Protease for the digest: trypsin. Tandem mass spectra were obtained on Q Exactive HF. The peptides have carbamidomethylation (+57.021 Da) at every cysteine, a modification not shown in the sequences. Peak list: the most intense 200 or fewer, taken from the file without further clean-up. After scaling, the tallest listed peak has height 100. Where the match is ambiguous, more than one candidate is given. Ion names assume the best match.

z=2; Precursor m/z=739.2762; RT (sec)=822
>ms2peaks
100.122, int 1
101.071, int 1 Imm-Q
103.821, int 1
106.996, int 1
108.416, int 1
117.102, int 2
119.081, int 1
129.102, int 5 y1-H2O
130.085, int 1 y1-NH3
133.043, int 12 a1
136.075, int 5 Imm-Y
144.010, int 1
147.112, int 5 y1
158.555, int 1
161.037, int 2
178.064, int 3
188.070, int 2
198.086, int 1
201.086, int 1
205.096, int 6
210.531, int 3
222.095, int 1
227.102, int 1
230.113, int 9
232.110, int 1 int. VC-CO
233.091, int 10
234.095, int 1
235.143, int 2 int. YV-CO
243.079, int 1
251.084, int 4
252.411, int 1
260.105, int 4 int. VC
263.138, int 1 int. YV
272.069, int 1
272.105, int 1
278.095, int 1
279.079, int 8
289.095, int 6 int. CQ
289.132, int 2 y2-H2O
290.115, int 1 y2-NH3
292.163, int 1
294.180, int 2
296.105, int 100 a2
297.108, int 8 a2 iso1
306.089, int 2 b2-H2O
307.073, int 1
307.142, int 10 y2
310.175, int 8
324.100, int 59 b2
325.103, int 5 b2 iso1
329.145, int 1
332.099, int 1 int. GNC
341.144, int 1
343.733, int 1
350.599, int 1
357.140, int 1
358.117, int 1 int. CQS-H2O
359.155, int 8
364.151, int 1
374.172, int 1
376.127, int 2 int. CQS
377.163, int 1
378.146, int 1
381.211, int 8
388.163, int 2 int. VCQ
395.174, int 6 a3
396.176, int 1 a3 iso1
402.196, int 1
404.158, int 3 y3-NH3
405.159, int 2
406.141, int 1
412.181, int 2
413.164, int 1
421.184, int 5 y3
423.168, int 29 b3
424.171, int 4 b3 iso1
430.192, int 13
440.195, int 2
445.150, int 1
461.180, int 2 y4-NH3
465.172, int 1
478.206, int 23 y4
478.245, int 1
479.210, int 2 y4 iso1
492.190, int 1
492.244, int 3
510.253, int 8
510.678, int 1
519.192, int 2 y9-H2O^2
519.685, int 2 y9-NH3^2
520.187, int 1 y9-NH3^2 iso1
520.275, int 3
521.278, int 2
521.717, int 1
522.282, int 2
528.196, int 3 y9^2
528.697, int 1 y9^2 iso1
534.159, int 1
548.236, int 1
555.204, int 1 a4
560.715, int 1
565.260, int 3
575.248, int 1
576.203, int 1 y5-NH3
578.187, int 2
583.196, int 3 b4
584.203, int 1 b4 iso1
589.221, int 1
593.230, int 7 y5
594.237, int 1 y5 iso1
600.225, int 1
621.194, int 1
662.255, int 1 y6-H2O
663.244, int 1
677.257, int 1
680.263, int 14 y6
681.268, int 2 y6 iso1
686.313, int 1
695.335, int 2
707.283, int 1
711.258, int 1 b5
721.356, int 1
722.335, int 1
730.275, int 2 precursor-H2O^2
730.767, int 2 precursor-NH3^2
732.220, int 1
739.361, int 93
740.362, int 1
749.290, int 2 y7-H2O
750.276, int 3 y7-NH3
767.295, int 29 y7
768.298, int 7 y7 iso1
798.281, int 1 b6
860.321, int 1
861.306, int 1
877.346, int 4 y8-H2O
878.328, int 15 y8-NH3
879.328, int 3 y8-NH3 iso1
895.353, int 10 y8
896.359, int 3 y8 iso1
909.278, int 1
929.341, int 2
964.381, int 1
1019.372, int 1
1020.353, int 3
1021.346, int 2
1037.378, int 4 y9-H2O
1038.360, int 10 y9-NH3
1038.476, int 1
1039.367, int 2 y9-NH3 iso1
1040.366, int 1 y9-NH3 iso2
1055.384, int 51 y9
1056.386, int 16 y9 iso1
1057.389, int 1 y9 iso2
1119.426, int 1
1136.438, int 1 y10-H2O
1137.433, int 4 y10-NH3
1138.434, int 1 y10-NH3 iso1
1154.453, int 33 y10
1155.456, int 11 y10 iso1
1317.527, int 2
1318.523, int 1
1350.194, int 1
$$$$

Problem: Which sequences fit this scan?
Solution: {"CYVCQSSDGNCK": "99%"}